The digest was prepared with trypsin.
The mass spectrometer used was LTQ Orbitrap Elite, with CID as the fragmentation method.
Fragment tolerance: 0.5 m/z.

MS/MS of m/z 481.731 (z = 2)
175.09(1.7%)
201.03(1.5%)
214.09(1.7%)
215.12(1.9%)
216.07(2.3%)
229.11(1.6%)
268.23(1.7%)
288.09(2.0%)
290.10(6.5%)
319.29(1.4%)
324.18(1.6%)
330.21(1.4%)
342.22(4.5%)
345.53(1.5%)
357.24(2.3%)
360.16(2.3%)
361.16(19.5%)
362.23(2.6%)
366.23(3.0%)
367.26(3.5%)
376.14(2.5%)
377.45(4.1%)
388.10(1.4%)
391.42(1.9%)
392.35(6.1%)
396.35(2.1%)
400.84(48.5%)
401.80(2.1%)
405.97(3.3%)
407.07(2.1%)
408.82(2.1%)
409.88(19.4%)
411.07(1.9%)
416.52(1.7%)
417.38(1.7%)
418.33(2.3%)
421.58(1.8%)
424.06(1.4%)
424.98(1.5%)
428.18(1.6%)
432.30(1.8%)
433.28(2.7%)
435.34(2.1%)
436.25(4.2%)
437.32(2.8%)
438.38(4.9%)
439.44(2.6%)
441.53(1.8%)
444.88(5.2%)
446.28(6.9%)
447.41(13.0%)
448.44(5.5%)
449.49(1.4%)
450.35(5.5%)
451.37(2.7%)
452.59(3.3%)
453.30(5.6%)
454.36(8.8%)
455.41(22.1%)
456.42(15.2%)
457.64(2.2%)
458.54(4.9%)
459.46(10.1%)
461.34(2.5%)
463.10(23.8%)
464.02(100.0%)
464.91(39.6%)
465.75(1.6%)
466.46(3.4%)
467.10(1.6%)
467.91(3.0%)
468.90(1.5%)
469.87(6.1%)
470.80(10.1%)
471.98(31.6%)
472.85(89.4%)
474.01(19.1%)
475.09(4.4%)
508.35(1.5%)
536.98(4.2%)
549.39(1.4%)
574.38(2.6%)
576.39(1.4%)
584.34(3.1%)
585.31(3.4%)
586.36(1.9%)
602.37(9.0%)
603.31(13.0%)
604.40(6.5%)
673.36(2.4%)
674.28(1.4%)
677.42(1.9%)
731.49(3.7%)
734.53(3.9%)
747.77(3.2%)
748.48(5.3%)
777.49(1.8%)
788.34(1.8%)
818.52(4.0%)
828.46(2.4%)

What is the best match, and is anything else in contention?
1. GSSQEIADR, confident, 99%

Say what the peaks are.
y2 290.10, b4-H2O 342.22, b4 360.16, y3 361.16, y3 isotope 362.23, y7-H2O++ 400.84, y7++ 409.88, precursor-H2O++ 472.85, b6-H2O 584.34, b6 602.37, y5 603.31, y5 isotope 604.40, b7 673.36

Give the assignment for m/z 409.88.
It is y7++ at m/z 409.88: the last 7 residues (SQEIADR), charge 2+.

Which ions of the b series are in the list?
b4, b6 and b7.